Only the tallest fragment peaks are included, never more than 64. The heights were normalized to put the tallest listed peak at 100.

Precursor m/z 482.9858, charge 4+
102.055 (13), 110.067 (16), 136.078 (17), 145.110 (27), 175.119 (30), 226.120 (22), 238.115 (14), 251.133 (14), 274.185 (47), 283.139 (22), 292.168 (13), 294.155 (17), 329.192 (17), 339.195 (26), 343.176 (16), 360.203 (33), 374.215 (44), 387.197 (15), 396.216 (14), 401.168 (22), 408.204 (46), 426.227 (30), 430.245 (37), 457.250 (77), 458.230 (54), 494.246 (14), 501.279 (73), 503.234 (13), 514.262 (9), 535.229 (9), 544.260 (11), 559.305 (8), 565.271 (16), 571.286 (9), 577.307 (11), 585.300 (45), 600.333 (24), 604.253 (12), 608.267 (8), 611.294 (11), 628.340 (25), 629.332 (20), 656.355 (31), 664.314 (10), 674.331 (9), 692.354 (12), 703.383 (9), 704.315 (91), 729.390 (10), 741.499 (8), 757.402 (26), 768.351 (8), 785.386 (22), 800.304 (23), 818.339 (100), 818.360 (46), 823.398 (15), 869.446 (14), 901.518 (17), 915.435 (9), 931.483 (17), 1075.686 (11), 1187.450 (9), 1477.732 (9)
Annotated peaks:
m/z 175.119: y1 +R
m/z 360.203: y3 +QG
m/z 457.250: y4 +P
m/z 629.332: y6 +AT
m/z 458.230: y9²⁺ +ATN
m/z 339.195: b2 +(+144.10)-GH
m/z 426.227: b3 +S
m/z 704.315: b5 +YD
m/z 818.360: b6 +N
m/z 785.386: b14²⁺
m/z 343.176: y3-NH3
m/z 408.204: b3-H2O
m/z 571.286: b4-H2O
m/z 401.168: b6-NH3²⁺
m/z 136.078: imm(Y)
m/z 145.110: cleaved tag
Proposed sequence: (+144.10)-GHSYDNPVATNATPQGR [99%]
PTMs: an iTRAQ 4-plex tag on the N-terminus | Molecular formula: C78[13C]3H125N26[15N]O28 | Theoretical neutral mass: 1927.9258 Da | Error: -6.1 ppm | Explained intensity: 37% | Cleavages seen: 9 of 16 | Neutral mass: 1927.914 Da | Order not shown by the fragments: G1-H2, Y4-D5, P7-V8, A9-N11, A12-T13, Q15-G16

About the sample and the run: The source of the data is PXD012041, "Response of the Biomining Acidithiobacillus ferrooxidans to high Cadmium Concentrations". The sample originates from Acidithiobacillus ferrooxidans ATCC 53993. Sample details: strain: ATCC 53993; material: cells; itraq mix: control (114), adapted to 100 mM CdSO4 (115), 60 min shock in 75 mM CdSO4 (116). Proteins were subjected to digestion with trypsin. The peptides were measured on TripleTOF 5600.